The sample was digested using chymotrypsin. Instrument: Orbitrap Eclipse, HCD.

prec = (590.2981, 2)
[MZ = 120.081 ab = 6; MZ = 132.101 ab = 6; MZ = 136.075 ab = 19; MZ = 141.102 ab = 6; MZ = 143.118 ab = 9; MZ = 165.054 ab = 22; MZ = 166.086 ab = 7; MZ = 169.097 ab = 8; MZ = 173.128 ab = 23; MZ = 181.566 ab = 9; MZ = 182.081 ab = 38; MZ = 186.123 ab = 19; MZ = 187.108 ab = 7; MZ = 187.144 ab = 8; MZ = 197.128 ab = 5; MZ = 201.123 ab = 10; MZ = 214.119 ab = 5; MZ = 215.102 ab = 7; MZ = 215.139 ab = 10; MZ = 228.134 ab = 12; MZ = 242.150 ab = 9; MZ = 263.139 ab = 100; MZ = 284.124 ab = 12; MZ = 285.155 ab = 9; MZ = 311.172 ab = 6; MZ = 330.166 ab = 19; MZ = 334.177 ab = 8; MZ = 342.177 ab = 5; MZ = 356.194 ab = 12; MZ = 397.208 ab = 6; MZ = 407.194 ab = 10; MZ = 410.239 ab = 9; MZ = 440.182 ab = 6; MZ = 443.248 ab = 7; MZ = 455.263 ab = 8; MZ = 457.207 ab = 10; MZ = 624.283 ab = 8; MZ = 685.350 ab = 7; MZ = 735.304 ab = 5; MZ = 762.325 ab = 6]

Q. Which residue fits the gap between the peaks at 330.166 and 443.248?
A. The gap amounts to 113.082; the matching residue is leucine or isoleucine (L/I) at residue mass 113.084.

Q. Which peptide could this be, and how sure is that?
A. SIEIQNVDVY, 99%

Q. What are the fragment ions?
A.
| m/z | ion |
|---|---|
| 263.14 | y2-H2O |
| 182.08 | y1 |
| 173.13 | a2 |
| 136.08 | Y immonium |
| 330.17 | b3 |
| 356.19 | int. IQN |
| 201.12 | b2 |
| 457.21 | int. QNVD |
| 455.26 | int. IQNV |
| 443.25 | b4 |
| 685.35 | b6 |
| 342.18 | int. QNV |

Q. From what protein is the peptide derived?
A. Neurotrimin (NTM, Q9P121), residues 99 to 108.